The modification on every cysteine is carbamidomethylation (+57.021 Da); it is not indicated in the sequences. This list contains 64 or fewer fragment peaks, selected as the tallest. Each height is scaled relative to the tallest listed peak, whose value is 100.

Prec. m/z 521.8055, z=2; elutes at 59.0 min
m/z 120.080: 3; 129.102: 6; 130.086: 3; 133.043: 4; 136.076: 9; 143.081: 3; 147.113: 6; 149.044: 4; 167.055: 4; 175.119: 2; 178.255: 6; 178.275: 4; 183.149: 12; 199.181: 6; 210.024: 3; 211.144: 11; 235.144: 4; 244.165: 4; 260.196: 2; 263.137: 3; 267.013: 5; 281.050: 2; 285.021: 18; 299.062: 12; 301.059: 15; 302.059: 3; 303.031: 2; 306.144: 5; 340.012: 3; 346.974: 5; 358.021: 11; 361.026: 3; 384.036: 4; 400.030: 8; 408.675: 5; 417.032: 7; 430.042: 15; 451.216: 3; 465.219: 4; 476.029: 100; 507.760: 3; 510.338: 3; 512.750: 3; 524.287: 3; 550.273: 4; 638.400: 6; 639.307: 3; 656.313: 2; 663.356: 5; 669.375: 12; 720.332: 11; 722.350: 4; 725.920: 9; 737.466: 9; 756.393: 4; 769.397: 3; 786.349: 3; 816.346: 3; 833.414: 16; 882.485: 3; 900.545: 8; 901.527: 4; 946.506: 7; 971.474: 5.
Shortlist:
1) [Carbamyl]-VYVQHLLK	about even, 40%
Measured neutral mass: 1041.596 Da
Peak assignments:
y1-H2O 129.102
y1-NH3 130.086
imm(Y) 136.076
b1 143.081
y1 147.113
y2 260.196
b2 306.144
y4 510.338
y5 638.400
y6 737.466

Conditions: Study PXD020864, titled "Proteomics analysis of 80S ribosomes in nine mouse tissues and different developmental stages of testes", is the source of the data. Sample: Mus musculus. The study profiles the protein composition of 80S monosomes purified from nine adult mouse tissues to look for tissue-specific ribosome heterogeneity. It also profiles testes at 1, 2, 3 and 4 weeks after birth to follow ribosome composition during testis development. Recorded for this sample: material: kidney; time: adult; extract: 80S ribosome (monosome) proteins. For digestion, trypsin was used. The instrument in this experiment was Orbitrap Fusion Lumos; ions were fragmented by HCD.